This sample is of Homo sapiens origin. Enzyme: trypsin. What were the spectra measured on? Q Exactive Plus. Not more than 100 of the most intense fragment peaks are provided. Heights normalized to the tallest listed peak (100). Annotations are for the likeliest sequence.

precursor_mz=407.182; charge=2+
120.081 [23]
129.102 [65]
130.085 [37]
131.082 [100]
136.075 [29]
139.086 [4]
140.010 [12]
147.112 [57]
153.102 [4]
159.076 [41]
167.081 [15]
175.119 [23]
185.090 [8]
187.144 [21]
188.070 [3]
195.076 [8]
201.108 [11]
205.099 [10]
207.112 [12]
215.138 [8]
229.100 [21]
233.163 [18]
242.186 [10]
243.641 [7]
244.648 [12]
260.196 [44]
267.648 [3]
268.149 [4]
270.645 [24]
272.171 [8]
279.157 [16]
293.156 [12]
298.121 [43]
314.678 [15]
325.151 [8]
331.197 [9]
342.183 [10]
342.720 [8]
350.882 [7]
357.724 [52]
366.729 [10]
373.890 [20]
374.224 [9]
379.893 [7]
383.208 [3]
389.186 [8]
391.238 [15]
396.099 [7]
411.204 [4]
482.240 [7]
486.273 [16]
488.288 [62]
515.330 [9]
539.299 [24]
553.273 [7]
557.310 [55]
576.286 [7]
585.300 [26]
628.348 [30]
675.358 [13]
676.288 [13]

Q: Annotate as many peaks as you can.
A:
| m/z | ion |
|---|---|
| 147.112 | y1 |
| 260.196 | y2 |
| 391.238 | y3 |
| 488.288 | y4 |
| 244.648 | y4++ |
| 159.076 | b2 |
| 129.102 | y1-H2O |
| 130.085 | y1-NH3 |
| 242.186 | y2-H2O |
| 557.310 | y5-H3PO4 |
| 279.157 | y5-H3PO4++ |
| 628.348 | y6-H3PO4 |
| 314.678 | y6-H3PO4++ |
| 325.151 | b4-H3PO4 |
| 131.082 | a2 |
| 229.100 | PM internal |
| 342.183 | PML internal |
| 396.099 | S[+79.9663]PM internal |

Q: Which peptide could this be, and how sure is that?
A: SAS[+79.9663]PMLK
How sure: near certain

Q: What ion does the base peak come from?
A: The peak at m/z 131.082 is the ion a2, which here means the first 2 residues (SA), charge 1+, minus CO.